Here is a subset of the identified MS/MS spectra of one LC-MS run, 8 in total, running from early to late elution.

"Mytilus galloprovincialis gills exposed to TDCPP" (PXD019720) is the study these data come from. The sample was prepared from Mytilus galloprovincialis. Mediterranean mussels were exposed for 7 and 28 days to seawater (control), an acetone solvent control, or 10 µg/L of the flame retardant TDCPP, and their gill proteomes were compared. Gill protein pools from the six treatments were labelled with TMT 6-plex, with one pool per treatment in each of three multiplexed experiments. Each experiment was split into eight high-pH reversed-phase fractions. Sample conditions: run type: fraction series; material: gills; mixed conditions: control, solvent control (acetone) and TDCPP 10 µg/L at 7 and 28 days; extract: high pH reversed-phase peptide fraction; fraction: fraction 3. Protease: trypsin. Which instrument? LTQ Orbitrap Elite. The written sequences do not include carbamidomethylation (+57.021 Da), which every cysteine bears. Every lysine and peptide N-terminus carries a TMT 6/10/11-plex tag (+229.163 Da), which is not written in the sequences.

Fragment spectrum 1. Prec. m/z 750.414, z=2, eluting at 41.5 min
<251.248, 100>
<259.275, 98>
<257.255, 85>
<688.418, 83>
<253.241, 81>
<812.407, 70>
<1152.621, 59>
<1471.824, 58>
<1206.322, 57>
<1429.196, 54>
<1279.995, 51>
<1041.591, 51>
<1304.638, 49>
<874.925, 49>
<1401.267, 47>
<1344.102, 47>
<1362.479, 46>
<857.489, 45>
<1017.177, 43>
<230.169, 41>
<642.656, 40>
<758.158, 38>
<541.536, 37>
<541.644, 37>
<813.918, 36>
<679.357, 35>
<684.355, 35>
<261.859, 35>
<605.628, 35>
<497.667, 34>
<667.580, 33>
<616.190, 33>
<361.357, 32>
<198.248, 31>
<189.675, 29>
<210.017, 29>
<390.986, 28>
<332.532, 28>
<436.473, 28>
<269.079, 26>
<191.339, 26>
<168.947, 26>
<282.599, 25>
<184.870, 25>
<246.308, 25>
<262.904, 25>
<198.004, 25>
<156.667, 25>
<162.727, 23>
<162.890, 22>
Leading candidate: DNPQQPNTK, 0.90
Mods: only the fixed ones
Molecular formula: C58[13C]8H108N16[15N]2O21
Calculated mass: 1498.8146 Da
Backbone bonds with an ion: 3 of 8
From protein: Uncharacterized protein (MGAL_10B064782, A0A8B6HDP9)
Order taken from the database: D1-N2, P3-Q4, P6-K9
Interpreted peaks: cleaved tag = 230.169, b4 = 684.355, y4 = 688.418, b5 = 812.407, y7 = 1041.591

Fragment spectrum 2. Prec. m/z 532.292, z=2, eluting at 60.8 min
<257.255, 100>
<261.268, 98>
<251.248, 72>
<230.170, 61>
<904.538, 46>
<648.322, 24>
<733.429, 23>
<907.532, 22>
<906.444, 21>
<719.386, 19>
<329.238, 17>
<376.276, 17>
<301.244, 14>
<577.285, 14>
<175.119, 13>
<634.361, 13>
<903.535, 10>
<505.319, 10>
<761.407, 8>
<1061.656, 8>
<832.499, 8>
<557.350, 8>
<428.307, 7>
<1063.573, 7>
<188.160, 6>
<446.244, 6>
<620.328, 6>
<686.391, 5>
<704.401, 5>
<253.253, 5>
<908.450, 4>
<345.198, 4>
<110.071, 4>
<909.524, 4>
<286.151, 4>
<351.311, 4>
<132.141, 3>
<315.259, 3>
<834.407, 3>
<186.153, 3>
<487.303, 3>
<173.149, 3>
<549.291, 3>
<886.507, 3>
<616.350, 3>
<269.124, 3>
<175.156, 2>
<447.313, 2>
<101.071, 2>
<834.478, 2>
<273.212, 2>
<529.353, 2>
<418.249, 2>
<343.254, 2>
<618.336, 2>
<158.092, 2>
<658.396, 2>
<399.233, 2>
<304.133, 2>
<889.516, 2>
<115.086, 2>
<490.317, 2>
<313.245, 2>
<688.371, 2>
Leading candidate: DTMALQR, 0.90
Mods: only the fixed ones
Molecular formula: C41[13C]4H79N12[15N]O14S
Calculated mass: 1062.5695 Da
Backbone bonds with an ion: 6 of 6
From protein: Molecular chaperone DnaK (MGAL_10B029984, A0A8B6FW92)
Order taken from the database: none
Interpreted peaks: imm Q = 101.071, y1-NH3 = 158.092, y1 = 175.119, cleaved tag = 230.170, y2-NH3 = 286.151, b1 = 345.198, y3-NH3 = 399.233, a2 = 418.249, b2 = 446.244, y4 = 487.303, a3 = 549.291, b3 = 577.285, y5 = 618.336, a4 = 620.328, b4 = 648.322, y6 = 719.386, b5 = 761.407, p = 1063.573

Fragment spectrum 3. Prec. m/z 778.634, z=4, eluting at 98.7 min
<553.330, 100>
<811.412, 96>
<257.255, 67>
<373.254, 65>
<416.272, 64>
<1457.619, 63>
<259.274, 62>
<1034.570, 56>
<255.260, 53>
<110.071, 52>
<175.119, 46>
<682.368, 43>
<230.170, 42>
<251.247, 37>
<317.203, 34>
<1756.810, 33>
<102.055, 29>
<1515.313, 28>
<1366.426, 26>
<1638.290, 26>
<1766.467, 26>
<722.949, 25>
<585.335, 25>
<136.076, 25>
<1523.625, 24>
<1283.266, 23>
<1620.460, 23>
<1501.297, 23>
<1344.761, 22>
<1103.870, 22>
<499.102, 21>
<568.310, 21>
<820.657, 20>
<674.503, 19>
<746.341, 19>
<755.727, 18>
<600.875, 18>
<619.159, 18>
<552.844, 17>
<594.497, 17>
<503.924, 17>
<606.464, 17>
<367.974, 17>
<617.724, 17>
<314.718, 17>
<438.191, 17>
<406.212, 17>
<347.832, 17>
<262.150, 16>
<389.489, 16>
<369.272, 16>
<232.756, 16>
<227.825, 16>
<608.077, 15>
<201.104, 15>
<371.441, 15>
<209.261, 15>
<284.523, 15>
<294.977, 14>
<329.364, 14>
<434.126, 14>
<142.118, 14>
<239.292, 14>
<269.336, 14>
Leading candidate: SVHEEIASAEGGEYENEPVRNPDVVR, 0.90
Mods: only the fixed ones
Molecular formula: C129[13C]4H208N37[15N]O48
Calculated mass: 3110.5108 Da
Backbone bonds with an ion: 8 of 25
From protein: LIM zinc-binding domain-containing protein (MGAL_10B005440, A0A8B6GV25)
Order taken from the database: I6-N21, P22-D23
Interpreted peaks: imm E = 102.055, imm H = 110.071, imm Y = 136.076, y1 = 175.119, cleaved tag = 230.170, b1 = 317.203, y3 = 373.254, b5(2+) = 406.212, b2 = 416.272, b3 = 553.330, y5-NH3 = 568.310, y5 = 585.335, b4 = 682.368, b5 = 811.412, y9-NH3 = 1034.570

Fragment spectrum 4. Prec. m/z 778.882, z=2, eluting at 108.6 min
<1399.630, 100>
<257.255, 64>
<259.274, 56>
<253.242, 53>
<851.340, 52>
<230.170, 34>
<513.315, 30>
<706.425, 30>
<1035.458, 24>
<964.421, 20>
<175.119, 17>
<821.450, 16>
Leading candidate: SGSCDDLAVTFR, 0.90
Mods: only the fixed ones
Molecular formula: C62[13C]4H106N17[15N]O23S
Calculated mass: 1555.7503 Da
Backbone bonds with an ion: 5 of 11
From protein: Uncharacterized protein (MGAL_10B032120, A0A8B6CYA5)
Order taken from the database: S1-D5, V9-F11
Interpreted peaks: y1 = 175.119, cleaved tag = 230.170, y6 = 706.425, y7 = 821.450, b6 = 851.340, b7 = 964.421, b8 = 1035.458

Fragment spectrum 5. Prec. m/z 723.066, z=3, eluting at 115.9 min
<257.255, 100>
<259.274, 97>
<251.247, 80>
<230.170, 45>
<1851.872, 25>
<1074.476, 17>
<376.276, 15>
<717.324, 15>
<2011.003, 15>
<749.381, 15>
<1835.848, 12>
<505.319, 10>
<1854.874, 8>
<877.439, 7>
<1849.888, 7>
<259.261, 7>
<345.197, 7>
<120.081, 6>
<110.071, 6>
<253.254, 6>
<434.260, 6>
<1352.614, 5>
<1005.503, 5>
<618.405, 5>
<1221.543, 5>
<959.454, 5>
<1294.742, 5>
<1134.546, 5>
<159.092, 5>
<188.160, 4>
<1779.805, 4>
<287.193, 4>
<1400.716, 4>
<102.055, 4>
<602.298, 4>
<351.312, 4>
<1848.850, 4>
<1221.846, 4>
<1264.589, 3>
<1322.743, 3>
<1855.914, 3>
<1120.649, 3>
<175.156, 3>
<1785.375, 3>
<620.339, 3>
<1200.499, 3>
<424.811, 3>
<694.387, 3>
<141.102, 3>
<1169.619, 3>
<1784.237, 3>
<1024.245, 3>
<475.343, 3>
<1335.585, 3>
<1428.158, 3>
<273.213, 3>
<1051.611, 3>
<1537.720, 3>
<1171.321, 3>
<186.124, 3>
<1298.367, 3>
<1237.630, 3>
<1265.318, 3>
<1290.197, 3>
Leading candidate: DQEDLEDFNKVK, 0.90
Mods: only the fixed ones
Molecular formula: C87[13C]12H158N19[15N]3O31
Calculated mass: 2166.1777 Da
Backbone bonds with an ion: 9 of 11
From protein: Reticulocalbin-3 (MGAL_10B027368, A0A8B6F3J1)
Order taken from the database: Q2-E3, L5-E6
Interpreted peaks: imm E = 102.055, imm F = 120.081, cleaved tag = 230.170, b1 = 345.197, y1 = 376.276, y2 = 475.343, b3 = 602.298, b4 = 717.324, b6 = 959.454, b7 = 1074.476, b8 = 1221.543, b9 = 1335.585
Probable co-eluting peptide: GFWEQQEEERIEK, 3+, precursor 722.71. Ions: b2 = 434.260, y2 = 505.319, y3 = 618.405, b3 = 620.339, b4 = 749.381, b5 = 877.439, b6 = 1005.503, b7 = 1134.546

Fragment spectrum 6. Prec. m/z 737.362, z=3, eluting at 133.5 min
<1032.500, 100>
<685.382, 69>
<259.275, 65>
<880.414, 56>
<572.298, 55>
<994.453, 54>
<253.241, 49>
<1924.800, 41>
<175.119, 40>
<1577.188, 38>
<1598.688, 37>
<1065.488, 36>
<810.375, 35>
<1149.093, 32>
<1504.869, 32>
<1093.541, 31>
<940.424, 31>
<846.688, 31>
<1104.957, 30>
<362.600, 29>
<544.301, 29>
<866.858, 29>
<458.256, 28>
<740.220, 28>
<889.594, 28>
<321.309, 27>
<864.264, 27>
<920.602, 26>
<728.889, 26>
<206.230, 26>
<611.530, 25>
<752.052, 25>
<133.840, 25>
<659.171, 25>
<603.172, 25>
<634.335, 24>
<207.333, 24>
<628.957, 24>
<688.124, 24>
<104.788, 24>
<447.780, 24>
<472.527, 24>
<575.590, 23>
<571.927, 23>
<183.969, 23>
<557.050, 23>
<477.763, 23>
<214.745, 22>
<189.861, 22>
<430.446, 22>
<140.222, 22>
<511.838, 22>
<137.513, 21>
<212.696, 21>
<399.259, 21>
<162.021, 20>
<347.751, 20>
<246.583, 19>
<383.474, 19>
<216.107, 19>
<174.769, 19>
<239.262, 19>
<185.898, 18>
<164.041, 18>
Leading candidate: NNNLTMDLANANVEYER, 0.99
Mods: only the fixed ones
Molecular formula: C89[13C]4H149N26[15N]O33S
Calculated mass: 2209.0636 Da
Backbone bonds with an ion: 8 of 16
From protein: Rootletin (MGAL_10B030738, A0A8B6DTX0)
Order taken from the database: N1-N2, T5-D7, A11-E16
Interpreted peaks: y1 = 175.119, b2 = 458.256, a3 = 544.301, b3 = 572.298, b4 = 685.382, y7 = 880.414, y8 = 994.453, b7 = 1032.500, y9 = 1065.488

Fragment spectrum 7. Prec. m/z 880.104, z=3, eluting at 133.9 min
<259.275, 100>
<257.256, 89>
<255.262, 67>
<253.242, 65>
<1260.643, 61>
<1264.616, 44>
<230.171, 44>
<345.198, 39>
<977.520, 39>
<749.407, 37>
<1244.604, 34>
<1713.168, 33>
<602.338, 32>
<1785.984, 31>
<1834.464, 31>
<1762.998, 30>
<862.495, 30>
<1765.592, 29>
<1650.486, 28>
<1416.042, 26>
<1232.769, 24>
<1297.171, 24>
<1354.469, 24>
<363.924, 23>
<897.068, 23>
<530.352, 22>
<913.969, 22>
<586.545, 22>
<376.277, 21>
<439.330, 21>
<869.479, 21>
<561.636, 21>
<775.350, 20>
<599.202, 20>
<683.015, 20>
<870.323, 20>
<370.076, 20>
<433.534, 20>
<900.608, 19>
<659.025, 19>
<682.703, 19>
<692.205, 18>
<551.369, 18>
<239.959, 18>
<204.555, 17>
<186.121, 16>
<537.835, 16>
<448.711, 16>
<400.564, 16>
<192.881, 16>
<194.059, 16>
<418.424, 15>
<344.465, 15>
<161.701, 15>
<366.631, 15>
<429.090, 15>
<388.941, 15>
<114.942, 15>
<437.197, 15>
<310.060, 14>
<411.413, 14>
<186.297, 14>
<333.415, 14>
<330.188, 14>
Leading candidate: DLSGFIDGTENPADDDSRQK, 0.90
Mods: only the fixed ones
Molecular formula: C105[13C]8H178N28[15N]2O42
Calculated mass: 2637.2924 Da
Backbone bonds with an ion: 8 of 19
From protein: Dyp-type peroxidase C-terminal domain-containing protein (MGAL_10B038734, A0A8B6GYJ9)
Order taken from the database: L2-G4, G8-E10, P12-Q19
Interpreted peaks: cleaved tag = 230.171, b1 = 345.198, y1 = 376.277, b4 = 602.338, b5 = 749.407, b6 = 862.495, b7 = 977.520, y9 = 1260.643, b10 = 1264.616

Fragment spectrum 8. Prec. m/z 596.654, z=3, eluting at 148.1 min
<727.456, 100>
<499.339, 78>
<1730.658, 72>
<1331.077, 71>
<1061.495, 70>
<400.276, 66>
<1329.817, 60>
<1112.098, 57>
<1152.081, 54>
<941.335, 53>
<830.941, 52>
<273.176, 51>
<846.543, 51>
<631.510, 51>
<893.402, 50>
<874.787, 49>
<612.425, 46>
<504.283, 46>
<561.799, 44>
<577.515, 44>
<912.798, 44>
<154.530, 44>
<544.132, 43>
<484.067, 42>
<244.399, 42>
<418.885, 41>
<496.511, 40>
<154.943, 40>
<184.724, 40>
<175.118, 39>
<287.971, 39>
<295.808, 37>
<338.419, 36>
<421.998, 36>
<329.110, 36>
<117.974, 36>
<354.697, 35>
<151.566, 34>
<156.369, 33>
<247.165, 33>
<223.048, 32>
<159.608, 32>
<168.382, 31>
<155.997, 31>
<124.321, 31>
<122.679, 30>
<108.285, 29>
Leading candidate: AVVLDPANEFNVDR, 0.90
Mods: only the fixed ones
Molecular formula: C76[13C]4H127N20[15N]O25
Calculated mass: 1786.9417 Da
Backbone bonds with an ion: 6 of 13
From protein: Cilia- and flagella-associated protein 206 (MGAL_10B006720, A0A8B6GA24)
Order taken from the database: A1-V2, P6-A7, N8-D13
Interpreted peaks: y1 = 175.118, b2 = 400.276, b3 = 499.339, b4 = 612.425, b5 = 727.456, y7 = 893.402, y9 = 1061.495